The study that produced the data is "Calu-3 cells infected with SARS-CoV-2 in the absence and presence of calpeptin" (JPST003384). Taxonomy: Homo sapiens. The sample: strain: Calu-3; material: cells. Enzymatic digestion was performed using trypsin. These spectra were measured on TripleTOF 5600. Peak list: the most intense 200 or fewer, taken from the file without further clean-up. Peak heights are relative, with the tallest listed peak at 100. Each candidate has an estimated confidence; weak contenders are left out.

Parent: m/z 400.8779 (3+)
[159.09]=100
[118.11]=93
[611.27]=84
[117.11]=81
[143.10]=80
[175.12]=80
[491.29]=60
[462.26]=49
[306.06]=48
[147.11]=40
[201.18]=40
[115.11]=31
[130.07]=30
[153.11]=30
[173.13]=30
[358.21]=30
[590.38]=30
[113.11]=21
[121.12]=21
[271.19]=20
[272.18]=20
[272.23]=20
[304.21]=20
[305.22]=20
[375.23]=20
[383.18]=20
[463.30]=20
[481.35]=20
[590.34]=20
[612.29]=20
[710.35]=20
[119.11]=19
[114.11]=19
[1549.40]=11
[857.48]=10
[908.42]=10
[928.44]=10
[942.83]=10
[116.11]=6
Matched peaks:
- y_4, 462.26
- y_5, 611.27
- b_1, 491.29
- y_3-17, 358.21
- a_1, 463.30
- W immonium, 159.09
- tag reporter, 113.11
- tag reporter, 114.11
- tag reporter, 115.11
- tag reporter, 116.11
- tag reporter, 117.11
- tag reporter, 118.11
- tag reporter, 119.11
- tag reporter, 121.12
Rank 1: [iTRAQ8plex]-WVC[Methylthio]SSLR (confidence 95%)
PTMs: an iTRAQ 8-plex tag on the N-terminus and methylthio (MMTS) blocking on C3 | Error: +1.7 ppm | Matched intensity: 48% | Backbone bonds with an ion: 3 of 6 | Organism: Homo sapiens | Residues the ladder does not order: S4-R7